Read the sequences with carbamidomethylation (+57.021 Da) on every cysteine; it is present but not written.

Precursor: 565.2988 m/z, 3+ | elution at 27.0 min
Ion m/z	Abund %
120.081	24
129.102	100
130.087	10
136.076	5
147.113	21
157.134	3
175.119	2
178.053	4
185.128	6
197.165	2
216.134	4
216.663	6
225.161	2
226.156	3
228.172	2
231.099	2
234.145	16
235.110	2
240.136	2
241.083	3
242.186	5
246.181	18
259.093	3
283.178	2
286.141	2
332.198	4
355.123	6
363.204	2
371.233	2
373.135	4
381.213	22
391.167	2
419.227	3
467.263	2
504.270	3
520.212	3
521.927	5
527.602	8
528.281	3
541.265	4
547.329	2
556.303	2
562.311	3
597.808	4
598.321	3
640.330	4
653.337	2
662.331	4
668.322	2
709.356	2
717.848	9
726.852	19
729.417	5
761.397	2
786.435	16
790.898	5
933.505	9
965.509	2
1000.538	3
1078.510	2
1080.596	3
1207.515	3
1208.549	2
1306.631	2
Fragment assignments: 147.113 y(1), 246.181 y(2), 504.270 y(4), 729.417 y(6), 786.435 y(7), 933.505 y(8), 467.263 y(8)++, 597.808 y(10)++, 662.331 y(11)++, 726.852 y(12)++, 790.898 y(13)++, 527.602 y(13)+++, 242.186 b(2), 371.233 b(3), 129.102 y(1)-H2O, 130.087 y(1)-NH3, 228.172 y(2)-H2O, 1306.631 y(11)-NH3, 653.337 y(11)-H2O++, 717.848 y(12)-H2O++, 225.161 b(2)-NH3, 283.178 internal GPK, 355.123 internal EEN-H2O, 373.135 internal EEN, 120.081 F immonium
Putative peptide: LKEENFFGPKEEVK
Probability: 99%
Mods: none | Monoisotopic mass: 1692.8723 Da | Precursor mass error: +1.3 ppm | Explained intensity: 66% | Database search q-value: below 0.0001 | Organism: Homo sapiens | Neutral mass: 1692.875 Da

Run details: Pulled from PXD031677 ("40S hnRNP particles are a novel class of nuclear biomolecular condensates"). The sample originates from Homo sapiens. The digest was prepared with trypsin.